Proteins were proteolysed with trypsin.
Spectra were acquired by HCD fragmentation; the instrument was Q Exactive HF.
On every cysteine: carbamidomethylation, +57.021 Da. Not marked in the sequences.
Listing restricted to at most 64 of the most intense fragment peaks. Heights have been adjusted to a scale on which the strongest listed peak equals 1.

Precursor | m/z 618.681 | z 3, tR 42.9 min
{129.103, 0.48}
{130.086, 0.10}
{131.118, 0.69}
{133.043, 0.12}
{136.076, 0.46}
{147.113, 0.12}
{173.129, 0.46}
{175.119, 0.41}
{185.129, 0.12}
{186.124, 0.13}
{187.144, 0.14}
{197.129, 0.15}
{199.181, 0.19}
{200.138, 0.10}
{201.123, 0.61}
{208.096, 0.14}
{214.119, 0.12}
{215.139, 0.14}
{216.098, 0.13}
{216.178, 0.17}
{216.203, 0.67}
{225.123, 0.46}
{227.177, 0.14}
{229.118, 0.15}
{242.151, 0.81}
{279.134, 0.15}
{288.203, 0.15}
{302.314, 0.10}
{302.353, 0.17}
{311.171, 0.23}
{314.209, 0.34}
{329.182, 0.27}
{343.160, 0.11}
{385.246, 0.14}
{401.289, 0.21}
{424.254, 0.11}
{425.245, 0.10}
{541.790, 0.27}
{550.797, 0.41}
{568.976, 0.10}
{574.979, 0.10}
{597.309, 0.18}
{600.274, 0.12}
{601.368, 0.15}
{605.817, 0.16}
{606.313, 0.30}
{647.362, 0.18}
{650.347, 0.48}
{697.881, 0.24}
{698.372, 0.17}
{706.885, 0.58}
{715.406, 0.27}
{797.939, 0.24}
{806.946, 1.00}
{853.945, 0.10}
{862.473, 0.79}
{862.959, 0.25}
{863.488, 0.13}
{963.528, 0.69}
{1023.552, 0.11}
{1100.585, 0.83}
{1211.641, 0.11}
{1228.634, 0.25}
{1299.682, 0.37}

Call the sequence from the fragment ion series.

For the precursor at m/z 618.681 in charge state 3+, the neutral mass is 1853.021 Da.

y ladder, read from the C-terminal end, beginning with water plus a proton (19.018):
y1 175.119: +156.101 = R
y2 288.203: +113.084 = L/I
y3 401.289: +113.086 = L/I
y5 601.368: +200.079 = a gap, perhaps A + E
y6 715.406: +114.038 = N
y7 862.473: +147.067 = F
y8 963.528: +101.055 = T
y9 1100.585: +137.057 = H
y10 1228.634: +128.049 = Q
y11 1299.682: +71.048 = A
Subtract the last y ion from the whole peptide (MH+): 554.35 = a gap, not read here

Reading from the N-terminal end, the b series starts at a proton (1.007):
b2 242.151: +241.144 = a gap, perhaps L/I + Q
b3 329.182: +87.031 = S

Joining the ladders at b 329.182 and y 1299.682: 226.17 = a mass that would fit L/I + L/I

Reading, N- to C-terminus: {241.144}S{226.17}AQHTFN{200.079}LLR (unresolved stretches are given as masses). I and L are not distinguished.

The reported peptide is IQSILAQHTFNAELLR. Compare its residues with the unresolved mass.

241.144: IQ, 241.143 by calculation
226.17: IL, 226.168 by calculation
200.079: AE, 200.080 by calculation
Calculated mass 1853.016 Da; observed 1853.021 Da.

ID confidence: near certain, 99%
Peak annotations: [(806.946, "y14++"), (1100.585, "y9"), (242.151, "b2"), (862.473, "y7"), (963.528, "y8"), (201.123, "internal-SI"), (706.885, "y12++"), (650.347, "y11++"), (173.129, "internal-SI-CO"), (225.123, "b2-NH3"), (550.797, "y9++"), (175.119, "y1"), (1299.682, "y11"), (314.209, "internal-SIL"), (606.313, "y10-NH3++"), (329.182, "b3"), (541.790, "y9-H2O++"), (715.406, "y6"), (1228.634, "y10"), (797.939, "y14-H2O++"), (697.881, "y12-H2O++"), (311.171, "b3-H2O"), (401.289, "y3"), (199.181, "internal-IL-CO"), (605.817, "y10-H2O++"), (288.203, "y2"), (601.368, "y5"), (385.246, "internal-SILA"), (227.177, "internal-IL"), (216.098, "internal-QS"), (185.129, "internal-LA"), (424.254, "b4-H2O")]